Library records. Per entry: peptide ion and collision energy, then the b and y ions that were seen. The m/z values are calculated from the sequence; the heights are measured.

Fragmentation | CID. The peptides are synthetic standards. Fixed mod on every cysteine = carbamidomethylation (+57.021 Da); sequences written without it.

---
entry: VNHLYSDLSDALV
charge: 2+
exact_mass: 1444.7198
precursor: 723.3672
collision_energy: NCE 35
mz: [231.1703,464.2616,504.2664,572.7671,608.2856,617.3505,627.3250,664.8277,673.8329,714.3569,819.4094,829.3839,942.4680,982.4728,1029.5000,1144.5270,1215.5641]
abundance: [3.0,1.0,3.0,3.0,62.0,2.0,6.0,100.0,2.0,7.0,3.0,3.0,9.0,2.0,4.0,3.0,24.0]
label: ["y2","b4","y5","b10^2","b11^2","y6","b5","b12^2","y12^2","b6","y8","b7","b8","y9","b9","b10","b11"]

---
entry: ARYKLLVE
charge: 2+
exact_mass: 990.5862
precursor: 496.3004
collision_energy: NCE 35
mz: [148.0604,228.1455,247.1288,316.6976,360.2129,373.2396,391.2088,422.7738,473.2970,519.3038,632.3879,745.4719,764.4553,844.5403]
abundance: [6.8,9.1,31.8,2.3,13.6,13.6,4.5,100.0,6.8,22.7,29.5,59.1,4.5,9.1]
label: ["y1","b2","y2","b5^2","y3","b6^2","b3","b7^2","y4","b4","b5","b6","y6","b7"]

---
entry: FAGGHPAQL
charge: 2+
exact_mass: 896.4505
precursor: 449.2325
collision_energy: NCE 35
mz: [132.1019,219.1128,260.1605,276.1343,319.6559,340.1797,375.6983,383.6852,428.2504,470.2146,565.3093,622.3307,638.3045,679.3522,750.3893,766.3631]
abundance: [3.0,36.0,3.0,2.0,1.0,1.0,27.0,59.0,20.0,17.0,1.0,3.0,9.0,100.0,11.0,26.0]
label: ["y1","b2","y2","b3","b7^2","y7^2","y8^2","b8^2","y4","b5","y5","y6","b7","y7","y8","b8"]

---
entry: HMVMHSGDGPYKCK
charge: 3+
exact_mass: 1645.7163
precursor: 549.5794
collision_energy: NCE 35
mz: [269.1067,307.1435,318.6409,348.1809,362.1569,368.1751,376.6916,390.6676,434.2051,435.2384,448.1811,462.7158,476.6918,499.2156,506.2318,525.2182,574.7613,598.3018,606.7499,636.2745,640.2816,670.7974,689.8157,695.3545,723.3065,750.8127,752.3760,755.3360,780.3280,867.4029,895.3549,924.4244,952.3764,1011.4564]
abundance: [34.0,16.0,20.0,6.0,20.0,12.0,76.0,8.0,4.0,8.0,52.0,10.0,14.0,24.0,58.0,6.0,14.0,6.0,8.0,24.0,20.0,24.0,100.0,12.0,8.0,20.0,56.0,72.0,2.0,8.0,28.0,16.0,4.0,14.0]
label: ["b2","y2","b5^2","y5^2","b6^2","b3","y6^2","b7^2","y7^2","y3","b8^2","y8^2","b9^2","b4","y9^2","b10^2","y10^2","y4","b11^2","b5","y11^2","b12^2","y12^2","y5","b6","b13^2","y6","y13^2","b7","y7","b8","y8","b9","y9"]

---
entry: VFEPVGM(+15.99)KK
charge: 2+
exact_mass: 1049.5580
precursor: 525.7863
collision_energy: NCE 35
mz: [247.1441,338.1965,376.1867,402.7178,473.2395,476.2520,479.2646,572.3079,578.3331,675.3858,804.4284,904.4597,951.4968]
abundance: [32.0,5.0,12.0,8.0,1.0,21.0,6.0,1.0,2.0,100.0,29.0,1.0,2.0]
label: ["b2","y6^2","b3","y7^2","b4","y8^2","y4","b5","y5","y6","y7","b8","y8"]